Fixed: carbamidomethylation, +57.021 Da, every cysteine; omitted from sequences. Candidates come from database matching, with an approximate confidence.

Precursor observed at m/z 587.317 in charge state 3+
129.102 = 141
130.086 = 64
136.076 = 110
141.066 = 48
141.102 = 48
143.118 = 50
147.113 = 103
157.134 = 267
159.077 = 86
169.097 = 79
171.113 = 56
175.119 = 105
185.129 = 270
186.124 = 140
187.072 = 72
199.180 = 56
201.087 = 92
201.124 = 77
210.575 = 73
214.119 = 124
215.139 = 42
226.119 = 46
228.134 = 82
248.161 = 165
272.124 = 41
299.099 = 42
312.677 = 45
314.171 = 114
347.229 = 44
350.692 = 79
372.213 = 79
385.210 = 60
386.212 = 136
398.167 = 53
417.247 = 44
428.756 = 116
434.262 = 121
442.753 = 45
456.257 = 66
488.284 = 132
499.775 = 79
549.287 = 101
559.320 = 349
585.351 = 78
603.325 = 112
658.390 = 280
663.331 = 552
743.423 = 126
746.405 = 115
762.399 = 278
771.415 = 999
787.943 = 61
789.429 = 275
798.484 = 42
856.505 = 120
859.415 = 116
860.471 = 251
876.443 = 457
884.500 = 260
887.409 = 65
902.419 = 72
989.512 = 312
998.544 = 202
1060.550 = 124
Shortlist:
- GELRFPAINVNDSVTK - confident, 99%
Modifications: none | Explained intensity: 62% | Bond coverage: 13 of 15 | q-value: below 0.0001 | Source protein: Adenosylhomocysteinase (ahcY, Q0KF25) | Location: 211-226 | Protein's organism: Cupriavidus necator | Stretches of unproven order: G1-E2, L3-R4
Identified fragments:
129.102 = 141 y1-H2O
130.086 = 64 y1-NH3
136.076 = 110 none
141.066 = 48 none
141.102 = 48 internal PA-CO
143.118 = 50 none
147.113 = 103 y1
157.134 = 267 internal AI-CO
159.077 = 86 a2
169.097 = 79 internal PA
171.113 = 56 none
175.119 = 105 none
185.129 = 270 internal AI
186.124 = 140 internal NV-CO
187.072 = 72 b2
199.180 = 56 none
201.087 = 92 none
201.124 = 77 internal VT
210.575 = 73 none
214.119 = 124 internal NV
215.139 = 42 none
226.119 = 46 none
228.134 = 82 internal IN
248.161 = 165 y2
272.124 = 41 none
299.099 = 42 none
312.677 = 45 none
314.171 = 114 none
347.229 = 44 y3
350.692 = 79 b6²⁺
372.213 = 79 none
385.210 = 60 none
386.212 = 136 b7²⁺
398.167 = 53 none
417.247 = 44 none
428.756 = 116 none
434.262 = 121 y4
442.753 = 45 b8²⁺
456.257 = 66 b4
488.284 = 132 none
499.775 = 79 b9²⁺
549.287 = 101 y5
559.320 = 349 none
585.351 = 78 none
603.325 = 112 b5
658.390 = 280 none
663.331 = 552 y6
743.423 = 126 a7
746.405 = 115 none
762.399 = 278 y7
771.415 = 999 b7
787.943 = 61 none
789.429 = 275 none
798.484 = 42 none
856.505 = 120 a8
859.415 = 116 y8-NH3
860.471 = 251 none
876.443 = 457 y8
884.500 = 260 b8
887.409 = 65 none
902.419 = 72 none
989.512 = 312 none
998.544 = 202 b9
1060.550 = 124 none

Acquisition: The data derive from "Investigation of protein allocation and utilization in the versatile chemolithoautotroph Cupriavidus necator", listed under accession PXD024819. Species sampled: Cupriavidus necator H16. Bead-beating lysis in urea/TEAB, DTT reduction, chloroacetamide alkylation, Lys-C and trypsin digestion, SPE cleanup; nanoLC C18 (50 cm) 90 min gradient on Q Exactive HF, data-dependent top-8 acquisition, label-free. Proteins were cut into peptides with trypsin. Instrument: Q Exactive HF; fragmentation: HCD.